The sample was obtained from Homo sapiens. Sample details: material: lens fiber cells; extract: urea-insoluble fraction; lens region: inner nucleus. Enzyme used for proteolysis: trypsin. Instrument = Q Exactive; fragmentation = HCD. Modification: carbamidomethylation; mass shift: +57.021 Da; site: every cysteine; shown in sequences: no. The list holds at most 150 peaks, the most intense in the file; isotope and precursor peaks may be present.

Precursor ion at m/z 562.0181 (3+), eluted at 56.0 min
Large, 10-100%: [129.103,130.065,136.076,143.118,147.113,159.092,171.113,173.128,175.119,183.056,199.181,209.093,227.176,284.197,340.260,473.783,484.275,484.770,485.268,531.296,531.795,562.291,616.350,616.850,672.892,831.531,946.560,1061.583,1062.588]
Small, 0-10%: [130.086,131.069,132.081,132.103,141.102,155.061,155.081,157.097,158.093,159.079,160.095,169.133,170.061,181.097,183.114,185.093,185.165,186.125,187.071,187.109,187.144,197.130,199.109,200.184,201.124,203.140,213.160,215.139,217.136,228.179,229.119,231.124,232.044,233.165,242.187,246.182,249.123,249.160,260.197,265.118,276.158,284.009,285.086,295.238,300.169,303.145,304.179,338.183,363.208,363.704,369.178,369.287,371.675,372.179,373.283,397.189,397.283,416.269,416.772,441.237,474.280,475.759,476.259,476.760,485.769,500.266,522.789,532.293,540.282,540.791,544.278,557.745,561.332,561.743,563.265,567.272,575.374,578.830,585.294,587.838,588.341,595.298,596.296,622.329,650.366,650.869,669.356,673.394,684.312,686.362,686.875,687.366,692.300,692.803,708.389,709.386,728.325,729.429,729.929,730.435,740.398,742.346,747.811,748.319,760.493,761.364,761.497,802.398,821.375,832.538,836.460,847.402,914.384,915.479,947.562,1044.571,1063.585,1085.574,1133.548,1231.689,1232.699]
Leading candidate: ILLLGLDN[Deamidated]AGKTTLLK (prob. 0.99)
PTMs: deamidation on N8
Molecular formula: C77H138N18O23
Error: +8.5 ppm
From protein: ADP-ribosylation factor-like protein 3 (ARL3, P36405)
Location: 20-35
Organism: Homo sapiens
Labelled peaks: y1-H2O+ = 129.103, y1-NH3+ = 130.086, internal-LG-CO = 143.118, y1+ = 147.113, internal-LG = 171.113, internal-GK = 186.125, internal-N[Deamidated]A = 187.071, y3++ = 187.144, internal-TL-H2O = 197.130, a2+ = 199.181, a2+ M+1 = 200.184, internal-LD-CO = 201.124, internal-TL = 215.139, b2+ = 227.176, b2+ M+1 = 228.179, internal-LD = 229.119, y2-H2O+ = 242.187, y2+ = 260.197, internal-LLG = 284.197, b3+ = 340.260, y3+ = 373.283, internal-LLLG = 397.283, y8++ = 416.269, y8++ M+1 = 416.772, y9++ = 473.783, y10++ = 531.296, y10++ M+1 = 531.795, y10++ M+2 = 532.293, y5+ = 575.374, y11-H2O++ = 578.830, y11++ = 587.838, y11++ M+1 = 588.341, y12++ = 616.350, y12++ M+1 = 616.850, y13++ = 672.892, y13++ M+1 = 673.394, y14++ = 729.429, y14++ M+1 = 729.929, y14++ M+2 = 730.435, y7+ = 760.493, y7+ M+1 = 761.497, y8+ = 831.531, y8+ M+1 = 832.538, y9+ = 946.560, y9+ M+1 = 947.562, y10+ = 1061.583, y10+ M+1 = 1062.588, y10+ M+2 = 1063.585, y12+ = 1231.689, y12+ M+1 = 1232.699